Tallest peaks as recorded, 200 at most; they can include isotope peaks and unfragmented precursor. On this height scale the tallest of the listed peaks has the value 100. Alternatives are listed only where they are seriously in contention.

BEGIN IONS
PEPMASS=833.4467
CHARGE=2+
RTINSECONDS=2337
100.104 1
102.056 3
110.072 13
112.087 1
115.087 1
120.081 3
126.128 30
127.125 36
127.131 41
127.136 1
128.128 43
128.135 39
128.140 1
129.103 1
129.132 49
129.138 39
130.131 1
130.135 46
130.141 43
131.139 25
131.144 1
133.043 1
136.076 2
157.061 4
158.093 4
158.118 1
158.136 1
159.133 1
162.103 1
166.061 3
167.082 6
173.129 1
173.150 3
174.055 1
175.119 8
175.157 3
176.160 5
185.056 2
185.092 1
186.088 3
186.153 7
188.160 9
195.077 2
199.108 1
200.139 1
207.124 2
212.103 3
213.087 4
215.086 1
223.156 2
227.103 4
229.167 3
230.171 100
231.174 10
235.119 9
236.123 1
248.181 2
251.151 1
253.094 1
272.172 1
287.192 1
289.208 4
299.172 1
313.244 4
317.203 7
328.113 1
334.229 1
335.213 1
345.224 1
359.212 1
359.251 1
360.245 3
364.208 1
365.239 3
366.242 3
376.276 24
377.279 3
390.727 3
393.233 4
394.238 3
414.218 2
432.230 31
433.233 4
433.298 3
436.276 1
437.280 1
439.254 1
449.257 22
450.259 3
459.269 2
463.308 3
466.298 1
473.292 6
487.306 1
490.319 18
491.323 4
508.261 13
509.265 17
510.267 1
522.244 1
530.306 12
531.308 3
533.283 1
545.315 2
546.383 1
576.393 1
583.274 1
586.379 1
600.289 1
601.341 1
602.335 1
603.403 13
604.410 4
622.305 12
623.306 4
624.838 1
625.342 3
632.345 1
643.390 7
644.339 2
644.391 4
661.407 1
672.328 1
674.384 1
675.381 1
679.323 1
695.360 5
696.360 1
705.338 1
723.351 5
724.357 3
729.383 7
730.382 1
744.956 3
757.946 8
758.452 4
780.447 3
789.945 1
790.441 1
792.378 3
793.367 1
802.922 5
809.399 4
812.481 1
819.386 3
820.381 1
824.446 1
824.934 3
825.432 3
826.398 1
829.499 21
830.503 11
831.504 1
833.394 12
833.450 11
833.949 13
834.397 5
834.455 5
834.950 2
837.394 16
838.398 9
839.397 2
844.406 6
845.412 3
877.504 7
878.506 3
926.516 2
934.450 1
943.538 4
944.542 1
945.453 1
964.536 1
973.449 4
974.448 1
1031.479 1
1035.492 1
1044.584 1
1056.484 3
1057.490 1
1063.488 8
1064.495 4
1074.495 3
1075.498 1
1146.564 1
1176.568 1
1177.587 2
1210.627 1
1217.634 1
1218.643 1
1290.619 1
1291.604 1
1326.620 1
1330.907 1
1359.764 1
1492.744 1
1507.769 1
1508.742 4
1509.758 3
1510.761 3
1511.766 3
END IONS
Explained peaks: y1 376.276, y2 490.319, y3 603.403, y5 829.499, y6 943.538, y7 1044.584, b1 317.203, b2 432.230, b3 622.305, b4 723.351, b5 837.394, b6 934.450, b7 1063.488, b8 1176.568, b9 1290.619, y1-NH3 359.251, y2-NH3 473.292, y3-NH3 586.379, y6-NH3 926.516, y8-NH3 1217.634, b2-H2O 414.218, b4-H2O 705.338, b5-H2O 819.386, a1 289.208, a4 695.360, a5 809.399, a7 1035.492, precursor-H2O++ 824.446, precursor-NH3++ 824.934, precursor++ 833.450, imm E 102.056, cleaved tag 230.171, tag reporter 126.128, tag reporter 127.125, tag reporter 127.131, tag reporter 127.136, tag reporter 128.128, tag reporter 128.135, tag reporter 128.140, tag reporter 129.132, tag reporter 129.138, tag reporter 130.131, tag reporter 130.135, tag reporter 130.141, tag reporter 131.139, tag reporter 131.144, cleaved tag 13C 231.174, y1 13C 377.279, b2 13C 433.233, y2 13C 491.323, y3 13C 604.410, b3 13C 623.306, a4 13C 696.360, b4 13C 724.357, precursor-NH3++ 13C 825.432, y5 13C 830.503, y5 13C2 831.504, precursor++ 13C 833.949, precursor++ 13C2 834.455, precursor++ 13C3 834.950, b5 13C 838.398, b5 13C2 839.397, y6 13C 944.542, b7 13C 1064.495, y8-NH3 13C 1218.643
First choice: [TMT6plex]-SDW[Trp->Kynurenin]TNPEINK[TMT6plex] - 0.90
Precursor error: +0.8 ppm | Backbone bonds with an ion: 9 of 9 | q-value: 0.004 | Neutral mass: 1664.879 Da

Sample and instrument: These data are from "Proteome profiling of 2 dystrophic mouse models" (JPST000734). Taxonomy: Mus musculus. Recorded for this sample: strain: C57BL/6 background; material: tibialis anterior muscle; health: mixed: healthy and Duchenne muscular dystrophy models; time: 16 weeks of age; multiplexed genotypes: wild type, mdx, mdx52 (3 mice each); fraction: IEF fraction 33. enzyme=trypsin. Instrument = Q Exactive; fragmentation = HCD.